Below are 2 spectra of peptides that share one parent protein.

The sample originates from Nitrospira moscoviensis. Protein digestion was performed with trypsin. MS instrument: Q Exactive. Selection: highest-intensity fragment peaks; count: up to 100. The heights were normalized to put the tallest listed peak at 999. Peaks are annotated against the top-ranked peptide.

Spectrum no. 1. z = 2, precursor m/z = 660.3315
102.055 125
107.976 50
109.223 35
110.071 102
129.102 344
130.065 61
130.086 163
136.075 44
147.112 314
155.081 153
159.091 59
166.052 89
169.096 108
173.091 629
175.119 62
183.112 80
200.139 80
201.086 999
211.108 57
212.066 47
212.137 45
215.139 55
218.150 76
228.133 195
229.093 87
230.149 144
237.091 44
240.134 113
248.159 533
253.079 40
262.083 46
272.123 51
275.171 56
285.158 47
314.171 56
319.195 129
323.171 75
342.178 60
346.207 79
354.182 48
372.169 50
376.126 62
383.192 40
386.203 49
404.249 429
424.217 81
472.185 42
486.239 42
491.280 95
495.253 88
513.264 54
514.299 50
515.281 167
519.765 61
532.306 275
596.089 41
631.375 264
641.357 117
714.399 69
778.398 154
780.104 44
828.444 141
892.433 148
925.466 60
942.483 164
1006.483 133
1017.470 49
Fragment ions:
* 147.112 = y1
* 248.159 = y2
* 404.249 = y4
* 532.306 = y5
* 631.375 = y6
* 201.086 = b2
* 314.171 = b3
* 129.102 = y1-H2O
* 130.086 = y1-NH3
* 230.149 = y2-H2O
* 514.299 = y5-H2O
* 515.281 = y5-NH3
* 173.091 = a2
* 200.139 = internal-LN-CO
* 228.133 = internal-LN
* 229.093 = internal-NN
* 262.083 = internal-NM[Oxidation]
* 342.178 = internal-LNN
* 376.126 = internal-NNM[Oxidation]
* 386.203 = internal-QGVT
* 102.055 = imm. E
What it could be:
  AELNNM[Oxidation]VQGVTK (prob. 0.99)

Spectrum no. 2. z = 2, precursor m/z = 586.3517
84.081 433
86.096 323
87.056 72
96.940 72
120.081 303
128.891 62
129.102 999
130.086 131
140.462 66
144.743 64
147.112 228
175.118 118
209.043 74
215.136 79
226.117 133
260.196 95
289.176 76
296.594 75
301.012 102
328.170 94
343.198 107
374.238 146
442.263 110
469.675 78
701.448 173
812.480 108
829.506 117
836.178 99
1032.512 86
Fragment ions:
* 147.112 = y1
* 260.196 = y2
* 374.238 = y3
* 701.448 = y6
* 829.506 = y7
* 343.198 = b3
* 129.102 = y1-H2O
* 130.086 = y1-NH3
* 812.480 = y7-NH3
* 442.263 = internal-TIIN
* 84.081 = imm. K-NH3
* 86.096 = imm. L/I
* 87.056 = imm. N
What it could be:
  VDKQTIINIK (prob. 0.99)

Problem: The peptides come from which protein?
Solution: Large ribosomal subunit protein uL6 (rplF, A0A0K2G9V7).

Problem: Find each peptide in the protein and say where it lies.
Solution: AELNNMVQGVTK (70-81), VDKQTIINIK (125-134).

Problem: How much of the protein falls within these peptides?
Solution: The peptides cover 22 of the 178 residues, i.e. 12%.